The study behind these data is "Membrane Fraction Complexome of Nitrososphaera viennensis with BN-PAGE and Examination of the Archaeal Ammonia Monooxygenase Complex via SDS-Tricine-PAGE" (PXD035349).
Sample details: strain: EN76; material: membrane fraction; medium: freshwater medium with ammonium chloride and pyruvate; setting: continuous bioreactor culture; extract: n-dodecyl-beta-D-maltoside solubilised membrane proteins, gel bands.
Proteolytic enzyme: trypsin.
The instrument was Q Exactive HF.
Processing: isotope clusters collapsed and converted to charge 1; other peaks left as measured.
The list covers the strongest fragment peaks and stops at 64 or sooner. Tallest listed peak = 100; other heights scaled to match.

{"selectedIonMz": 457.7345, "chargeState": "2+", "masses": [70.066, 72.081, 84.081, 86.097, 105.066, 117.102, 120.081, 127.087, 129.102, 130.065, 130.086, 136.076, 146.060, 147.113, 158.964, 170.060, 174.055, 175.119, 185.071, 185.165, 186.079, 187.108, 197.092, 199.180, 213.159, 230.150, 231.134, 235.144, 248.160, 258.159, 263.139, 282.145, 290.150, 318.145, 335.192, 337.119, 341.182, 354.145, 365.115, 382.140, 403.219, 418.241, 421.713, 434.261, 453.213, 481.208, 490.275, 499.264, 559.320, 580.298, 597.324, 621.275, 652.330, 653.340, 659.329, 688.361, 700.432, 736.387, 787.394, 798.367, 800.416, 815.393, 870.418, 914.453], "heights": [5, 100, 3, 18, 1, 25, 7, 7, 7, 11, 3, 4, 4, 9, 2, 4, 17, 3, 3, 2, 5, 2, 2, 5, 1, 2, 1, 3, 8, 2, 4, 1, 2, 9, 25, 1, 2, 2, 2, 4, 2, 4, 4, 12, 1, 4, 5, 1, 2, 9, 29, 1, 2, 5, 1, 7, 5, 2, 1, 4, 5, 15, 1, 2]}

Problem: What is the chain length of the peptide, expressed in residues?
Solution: Its length is 7 residues.

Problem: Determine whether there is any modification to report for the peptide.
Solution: Yes. Modification(s): dioxidation on W2.

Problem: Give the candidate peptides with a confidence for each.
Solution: VW[Dioxidation]YVSTK
Confidence: fairly high, 90%

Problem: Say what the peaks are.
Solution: y1+ = 147.113; y2+ = 248.160; y3+ = 335.192; y4+ = 434.261; y5+ = 597.324; y6+ = 815.393; b2+ = 318.145; b3+ = 481.208; y1-H2O+ = 129.102; y1-NH3+ = 130.086; y2-H2O+ = 230.150; y2-NH3+ = 231.134; y5-NH3+ = 580.298; y6-NH3+ = 798.367; a2+ = 290.150; a3+ = 453.213; VS internal = 187.108; YV-CO internal = 235.144; YV internal = 263.139; W[Dioxidation]Y-CO internal = 354.145; W[Dioxidation]Y internal = 382.140; imm V = 72.081; imm K-NH3 = 84.081; imm Y = 136.076

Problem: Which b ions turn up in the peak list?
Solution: b2 and b3.

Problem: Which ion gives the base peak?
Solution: The identity of the m/z 72.081 peak is imm V: the immonium ion of valine.

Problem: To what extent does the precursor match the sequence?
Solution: Calculated m/z: 457.7345; error: -0.1 ppm.